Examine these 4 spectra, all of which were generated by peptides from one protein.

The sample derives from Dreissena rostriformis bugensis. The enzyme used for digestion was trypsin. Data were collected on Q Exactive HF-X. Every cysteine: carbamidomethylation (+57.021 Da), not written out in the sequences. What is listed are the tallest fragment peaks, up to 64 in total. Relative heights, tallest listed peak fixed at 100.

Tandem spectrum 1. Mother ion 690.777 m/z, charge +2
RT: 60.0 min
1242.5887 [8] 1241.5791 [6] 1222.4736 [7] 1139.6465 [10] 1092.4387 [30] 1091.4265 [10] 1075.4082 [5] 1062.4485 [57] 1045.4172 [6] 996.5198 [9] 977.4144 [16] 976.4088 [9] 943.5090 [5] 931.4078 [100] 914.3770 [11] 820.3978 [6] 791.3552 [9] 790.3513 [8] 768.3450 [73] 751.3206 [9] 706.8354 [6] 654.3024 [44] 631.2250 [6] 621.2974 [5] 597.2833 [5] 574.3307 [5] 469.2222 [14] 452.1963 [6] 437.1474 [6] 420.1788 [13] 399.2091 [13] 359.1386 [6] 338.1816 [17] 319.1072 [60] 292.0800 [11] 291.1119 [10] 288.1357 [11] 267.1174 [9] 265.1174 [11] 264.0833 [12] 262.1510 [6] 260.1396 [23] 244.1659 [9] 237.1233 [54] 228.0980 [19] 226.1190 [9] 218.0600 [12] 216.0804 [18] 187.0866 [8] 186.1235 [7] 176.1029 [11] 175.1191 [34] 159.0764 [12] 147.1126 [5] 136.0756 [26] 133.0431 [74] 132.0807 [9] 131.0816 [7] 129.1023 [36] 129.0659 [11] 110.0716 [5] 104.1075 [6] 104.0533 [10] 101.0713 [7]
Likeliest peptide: TGCMYNGQMYR
Posterior probability: 99%
Alternative assignments: -
Assignments: 101.0713 imm. Q, 104.0533 imm. M, 131.0816 a2, 133.0431 imm. C(cam), 136.0756 imm. Y, 159.0764 b2, 175.1191 y1, 218.0600 int. GC, 264.0833 int. CM-CO, 291.1119 a3, 292.0800 int. CM, 319.1072 b3, 338.1816 y2, 452.1963 y3-NH3, 469.2222 y3, 597.2833 y4, 654.3024 y5, 751.3206 y6-NH3, 768.3450 y6, 914.3770 y7-NH3, 931.4078 y7, 1045.4172 y8-NH3, 1062.4485 y8, 1222.4736 y9

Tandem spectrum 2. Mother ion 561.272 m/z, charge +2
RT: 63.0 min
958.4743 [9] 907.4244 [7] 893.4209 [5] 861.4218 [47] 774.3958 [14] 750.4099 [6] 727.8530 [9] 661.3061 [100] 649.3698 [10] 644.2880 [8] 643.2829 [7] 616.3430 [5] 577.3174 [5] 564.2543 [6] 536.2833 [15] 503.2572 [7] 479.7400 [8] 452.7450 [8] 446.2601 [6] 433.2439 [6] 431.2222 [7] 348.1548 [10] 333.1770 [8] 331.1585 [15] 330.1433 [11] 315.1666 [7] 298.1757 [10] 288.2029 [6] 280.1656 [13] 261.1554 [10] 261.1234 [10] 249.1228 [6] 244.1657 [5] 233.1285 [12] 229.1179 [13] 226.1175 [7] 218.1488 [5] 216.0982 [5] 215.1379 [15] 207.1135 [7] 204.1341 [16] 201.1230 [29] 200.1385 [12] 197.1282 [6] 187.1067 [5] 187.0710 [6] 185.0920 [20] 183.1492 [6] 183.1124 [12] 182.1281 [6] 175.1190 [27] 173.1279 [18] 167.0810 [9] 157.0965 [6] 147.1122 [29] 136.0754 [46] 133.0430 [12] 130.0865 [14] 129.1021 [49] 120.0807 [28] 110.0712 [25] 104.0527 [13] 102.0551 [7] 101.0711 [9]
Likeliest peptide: YPSLPTQCR
Posterior probability: 99%
Alternative assignments: -
Assignments: 101.0711 imm. Q, 133.0430 imm. C(cam), 136.0754 imm. Y, 175.1190 y1, 233.1285 a2, 261.1234 b2, 280.1656 int. PSL-H2O, 298.1757 int. PSL, 330.1433 b3-H2O, 331.1585 y5^2, 348.1548 b3, 479.7400 y8^2, 564.2543 y4, 644.2880 y5-NH3, 661.3061 y5, 774.3958 y6, 861.4218 y7, 958.4743 y8

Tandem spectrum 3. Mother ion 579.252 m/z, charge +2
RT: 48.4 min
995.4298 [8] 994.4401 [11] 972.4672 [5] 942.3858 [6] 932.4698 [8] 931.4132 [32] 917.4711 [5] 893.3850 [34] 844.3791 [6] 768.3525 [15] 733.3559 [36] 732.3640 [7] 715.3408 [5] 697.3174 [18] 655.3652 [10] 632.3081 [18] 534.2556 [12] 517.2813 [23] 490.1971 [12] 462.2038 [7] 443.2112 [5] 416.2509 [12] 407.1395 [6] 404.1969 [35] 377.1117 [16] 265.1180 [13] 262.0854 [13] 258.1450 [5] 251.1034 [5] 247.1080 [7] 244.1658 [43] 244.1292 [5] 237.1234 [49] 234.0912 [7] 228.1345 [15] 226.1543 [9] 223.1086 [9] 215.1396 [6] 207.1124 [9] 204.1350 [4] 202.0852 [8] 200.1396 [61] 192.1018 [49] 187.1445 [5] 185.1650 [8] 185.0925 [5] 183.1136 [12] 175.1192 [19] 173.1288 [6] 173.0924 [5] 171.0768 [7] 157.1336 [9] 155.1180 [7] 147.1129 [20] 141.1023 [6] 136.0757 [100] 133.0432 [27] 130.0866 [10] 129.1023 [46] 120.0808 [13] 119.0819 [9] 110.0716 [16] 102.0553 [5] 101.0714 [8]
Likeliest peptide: YTCTDICPK
Posterior probability: 99%
Alternative assignments: -
Assignments: 129.1023 y1-H2O, 130.0866 y1-NH3, 133.0432 imm. C(cam), 136.0757 imm. Y, 147.1129 y1, 226.1543 y2-H2O, 234.0912 int. TC-CO, 237.1234 a2, 244.1658 y2, 247.1080 b2-H2O, 262.0854 int. TC, 265.1180 b2, 377.1117 int. CTD, 404.1969 y3, 407.1395 b3-H2O, 490.1971 int. CTDI, 517.2813 y4, 632.3081 y5, 715.3408 y6-H2O, 733.3559 y6, 893.3850 y7, 994.4401 y8

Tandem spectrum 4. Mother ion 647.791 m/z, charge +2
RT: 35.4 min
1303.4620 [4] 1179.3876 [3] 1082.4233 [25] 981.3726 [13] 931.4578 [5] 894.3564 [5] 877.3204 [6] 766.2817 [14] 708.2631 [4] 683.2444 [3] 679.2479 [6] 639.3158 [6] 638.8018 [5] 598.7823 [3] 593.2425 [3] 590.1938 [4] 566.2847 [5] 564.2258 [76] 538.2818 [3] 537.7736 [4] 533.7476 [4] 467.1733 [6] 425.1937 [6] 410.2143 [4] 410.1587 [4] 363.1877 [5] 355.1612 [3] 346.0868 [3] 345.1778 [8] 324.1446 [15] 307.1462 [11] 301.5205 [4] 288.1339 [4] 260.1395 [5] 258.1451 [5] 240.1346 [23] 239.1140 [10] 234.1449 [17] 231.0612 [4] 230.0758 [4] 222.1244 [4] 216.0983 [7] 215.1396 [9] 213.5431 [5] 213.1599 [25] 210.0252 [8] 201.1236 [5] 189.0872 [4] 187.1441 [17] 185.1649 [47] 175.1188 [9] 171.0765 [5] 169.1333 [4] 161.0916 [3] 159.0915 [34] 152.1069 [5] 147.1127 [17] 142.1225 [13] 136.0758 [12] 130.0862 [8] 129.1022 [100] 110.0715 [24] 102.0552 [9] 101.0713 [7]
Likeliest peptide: LVTSQSDPCCK
Posterior probability: 99%
Alternative assignments: -
Assignments: 101.0713 imm. Q, 129.1022 y1-H2O, 130.0862 y1-NH3, 147.1127 y1, 185.1649 a2, 213.1599 b2, 307.1462 y2, 467.1733 y3, 564.2258 y4, 679.2479 y5, 766.2817 y6, 877.3204 y7-NH3, 894.3564 y7, 981.3726 y8, 1082.4233 y9
Looks chimeric with: LTWHTHNDNDDDDEKS (3+), giving 215.1396 b2, 234.1449 y2, 363.1877 y3, 593.2425 y5, 708.2631 y6, 1303.4620 y11

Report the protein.
Uncharacterized protein (DPMN_171461, A0A9D4IFL1, Dreissena polymorpha).